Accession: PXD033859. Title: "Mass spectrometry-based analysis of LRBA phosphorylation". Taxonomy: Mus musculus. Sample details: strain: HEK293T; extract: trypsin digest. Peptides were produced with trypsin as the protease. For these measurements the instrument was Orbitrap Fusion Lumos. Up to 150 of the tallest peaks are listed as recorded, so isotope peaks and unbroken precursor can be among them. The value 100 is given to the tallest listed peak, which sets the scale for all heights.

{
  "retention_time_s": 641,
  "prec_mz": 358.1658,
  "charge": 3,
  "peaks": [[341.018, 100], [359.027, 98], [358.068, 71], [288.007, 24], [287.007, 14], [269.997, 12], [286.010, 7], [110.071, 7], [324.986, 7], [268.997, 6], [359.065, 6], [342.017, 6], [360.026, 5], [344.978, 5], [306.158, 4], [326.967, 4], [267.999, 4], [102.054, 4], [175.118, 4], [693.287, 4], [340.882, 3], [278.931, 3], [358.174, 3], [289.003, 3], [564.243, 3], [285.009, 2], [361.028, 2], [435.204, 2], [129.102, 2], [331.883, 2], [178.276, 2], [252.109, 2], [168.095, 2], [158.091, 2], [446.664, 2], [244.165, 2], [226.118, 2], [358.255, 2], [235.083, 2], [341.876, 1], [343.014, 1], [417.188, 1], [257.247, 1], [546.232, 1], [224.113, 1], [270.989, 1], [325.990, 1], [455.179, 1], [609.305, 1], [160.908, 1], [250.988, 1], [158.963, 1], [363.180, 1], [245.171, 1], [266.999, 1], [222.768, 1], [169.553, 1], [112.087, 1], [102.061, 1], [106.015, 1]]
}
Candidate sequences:
1) KNHEEEMR: 90%
Formula: C42H69N15O16S
Monoisotopic mass: 1071.4767 Da
Mass error: -1.1 ppm
Share of listed intensity explained: 8%
Bond coverage: 5 of 7
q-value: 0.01
Neutral mass: 1071.476 Da
Peak labels: 175.118 y1 +R | 306.158 y2 +M | 435.204 y3 +E | 564.243 y4 +E | 693.287 y5 +E | 158.091 y1-17 | 417.188 y3-18 | 546.232 y4-18 | 226.118 b2-17 | 363.180 b3-17 | 102.054 Imm-E | 110.071 Imm-H | 112.087 Imm-R-17